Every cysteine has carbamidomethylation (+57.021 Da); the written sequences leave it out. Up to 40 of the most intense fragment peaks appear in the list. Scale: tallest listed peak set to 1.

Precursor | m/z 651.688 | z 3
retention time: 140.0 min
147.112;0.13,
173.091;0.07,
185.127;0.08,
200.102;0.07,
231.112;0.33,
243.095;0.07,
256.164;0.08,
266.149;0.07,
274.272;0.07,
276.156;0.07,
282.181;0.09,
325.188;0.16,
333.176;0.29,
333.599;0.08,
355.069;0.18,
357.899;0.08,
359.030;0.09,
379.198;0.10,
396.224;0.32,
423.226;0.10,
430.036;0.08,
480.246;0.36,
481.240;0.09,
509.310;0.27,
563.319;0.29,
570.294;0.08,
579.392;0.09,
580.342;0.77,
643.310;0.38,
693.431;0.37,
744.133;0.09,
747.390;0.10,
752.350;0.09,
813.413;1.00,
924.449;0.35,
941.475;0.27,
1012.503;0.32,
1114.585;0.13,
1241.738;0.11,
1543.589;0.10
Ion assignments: y1 147.112; internal TA 173.091; internal LA 185.127; internal AQ 200.102; internal AIA 256.164; y2 276.156; internal PLA 282.181; b3 325.188; y3 333.176; b4-17 379.198; b4 396.224; y4 480.246; b5 509.310; b6-17 563.319; b6 580.342; y5 643.310; b7 693.431; y7 813.413; y8-17 924.449; y8 941.475; y9 1012.503
Candidate: NPLAIALFTAQGLYFGEK
Probability correct: 99%
Calculated monoisotopic mass: 1952.0407 Da
Intensity explained: 74%
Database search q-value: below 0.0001
From protein: Putative hemolysins (hylB, Q6ML51)
Residues: 128-145
Organism: Bdellovibrio bacteriovorus
Precursor neutral mass: 1952.042 Da

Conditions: Conditions of this sample: organism: Bdellovibrio bacteriovorus; material: cells; extract: whole cell extract; method: Q Exactive, HCD, 120 min gradient. Cleaved with trypsin. Which fragmentation method? HCD.